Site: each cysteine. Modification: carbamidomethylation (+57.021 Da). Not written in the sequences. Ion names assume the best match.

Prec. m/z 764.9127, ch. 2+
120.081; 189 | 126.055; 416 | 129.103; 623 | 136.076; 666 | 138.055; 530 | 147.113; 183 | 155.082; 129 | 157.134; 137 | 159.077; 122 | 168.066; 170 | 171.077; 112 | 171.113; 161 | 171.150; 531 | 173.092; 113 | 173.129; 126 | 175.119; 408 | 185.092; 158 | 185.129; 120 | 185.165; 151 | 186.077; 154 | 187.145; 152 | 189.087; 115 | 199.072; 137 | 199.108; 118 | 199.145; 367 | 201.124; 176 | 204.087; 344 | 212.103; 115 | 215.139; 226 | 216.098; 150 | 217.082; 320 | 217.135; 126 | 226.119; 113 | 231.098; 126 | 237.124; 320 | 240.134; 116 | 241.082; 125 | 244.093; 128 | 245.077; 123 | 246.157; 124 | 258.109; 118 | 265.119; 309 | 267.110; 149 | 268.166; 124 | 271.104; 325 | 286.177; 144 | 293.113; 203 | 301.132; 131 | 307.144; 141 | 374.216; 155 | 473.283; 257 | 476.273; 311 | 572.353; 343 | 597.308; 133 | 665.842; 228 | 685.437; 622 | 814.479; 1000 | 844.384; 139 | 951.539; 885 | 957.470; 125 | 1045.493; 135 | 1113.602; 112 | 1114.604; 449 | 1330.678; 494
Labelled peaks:
| m/z | ion |
|---|---|
| 175.119 | y1 |
| 246.157 | y2 |
| 374.216 | y3 |
| 473.283 | y4 |
| 572.353 | y5 |
| 685.437 | y6 |
| 814.479 | y7 |
| 951.539 | y8 |
| 476.273 | y8^2+ |
| 1114.604 | y9 |
| 1330.678 | y11 |
| 665.842 | y11^2+ |
| 199.145 | b2 |
| 286.177 | b3 |
| 844.384 | b7 |
| 957.470 | b8 |
| 268.166 | b3-18 |
| 171.150 | a2 |
| 189.087 | int. SQ(deam)-28 |
| 199.072 | int. SQ(deam)-18 |
| 217.082 | int. SQ(deam) |
| 265.119 | int. Q(deam)Y-28 |
| 267.110 | int. HE |
| 293.113 | int. Q(deam)Y |
| 301.132 | int. YH |
| 136.076 | Imm-Y |
Suggested sequence: VVSQ(deam)YHELVVQAR
How sure: 99%
Also possible: n/a
Formula: C68H109N19O21
Calculated monoisotopic mass: 1527.8045 Da
Mass error: +4.1 ppm
Bonds covered: 11 of 12
Observed mass: 1527.811 Da
Residues the ladder does not order: none

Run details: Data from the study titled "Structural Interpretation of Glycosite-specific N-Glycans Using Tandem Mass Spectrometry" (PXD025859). Recorded for this sample: organism: Mus musculus; material: brain; treatment: sialidase. Digestion was done with trypsin. Instrument: Orbitrap Fusion Lumos, HCD.